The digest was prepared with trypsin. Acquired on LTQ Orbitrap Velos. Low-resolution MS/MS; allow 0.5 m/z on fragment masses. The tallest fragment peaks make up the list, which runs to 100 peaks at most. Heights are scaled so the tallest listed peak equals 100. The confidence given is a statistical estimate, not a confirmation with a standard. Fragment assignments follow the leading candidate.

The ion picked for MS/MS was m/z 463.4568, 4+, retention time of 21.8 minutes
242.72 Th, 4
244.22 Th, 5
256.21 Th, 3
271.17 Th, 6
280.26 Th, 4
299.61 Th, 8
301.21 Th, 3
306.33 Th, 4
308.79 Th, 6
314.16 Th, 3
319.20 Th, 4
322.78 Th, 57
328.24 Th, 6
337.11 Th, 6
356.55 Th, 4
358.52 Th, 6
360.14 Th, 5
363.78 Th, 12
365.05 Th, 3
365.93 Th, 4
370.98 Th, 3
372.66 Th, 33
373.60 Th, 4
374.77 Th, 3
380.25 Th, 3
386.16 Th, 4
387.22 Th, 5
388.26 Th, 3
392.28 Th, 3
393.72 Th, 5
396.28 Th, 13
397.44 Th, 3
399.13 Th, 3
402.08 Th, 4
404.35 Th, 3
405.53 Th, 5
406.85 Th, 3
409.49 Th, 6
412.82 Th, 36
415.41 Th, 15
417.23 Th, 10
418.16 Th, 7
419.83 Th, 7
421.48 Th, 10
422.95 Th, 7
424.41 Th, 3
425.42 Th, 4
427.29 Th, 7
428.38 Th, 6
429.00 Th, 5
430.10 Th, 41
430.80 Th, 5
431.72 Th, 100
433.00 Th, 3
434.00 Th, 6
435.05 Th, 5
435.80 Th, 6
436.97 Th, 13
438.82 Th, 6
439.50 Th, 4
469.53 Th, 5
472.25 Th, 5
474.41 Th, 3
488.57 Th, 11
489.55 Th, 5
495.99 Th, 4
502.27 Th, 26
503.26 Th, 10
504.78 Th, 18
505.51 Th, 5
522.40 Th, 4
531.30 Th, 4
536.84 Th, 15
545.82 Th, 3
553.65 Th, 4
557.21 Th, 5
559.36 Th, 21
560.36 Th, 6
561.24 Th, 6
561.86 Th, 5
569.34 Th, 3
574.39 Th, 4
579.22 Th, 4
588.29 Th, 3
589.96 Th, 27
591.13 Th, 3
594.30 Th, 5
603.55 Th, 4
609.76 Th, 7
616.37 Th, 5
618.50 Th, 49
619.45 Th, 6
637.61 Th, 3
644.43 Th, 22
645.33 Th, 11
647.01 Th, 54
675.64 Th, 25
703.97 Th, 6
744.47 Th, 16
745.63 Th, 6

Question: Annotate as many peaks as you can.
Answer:
372.66 y6²⁺
412.82 y10³⁺
430.10 b4
431.72 y11³⁺
536.84 y9²⁺
618.50 y10²⁺
647.01 y11²⁺ or y5
744.47 y6
745.63 y6+i

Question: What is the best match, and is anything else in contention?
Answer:
- EENGEGYEKAPSYSYK (near certain)

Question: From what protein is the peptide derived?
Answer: MCF.2 cell line derived transforming sequence like (MCF2L, A0A8V0YX46), residues 920 to 935.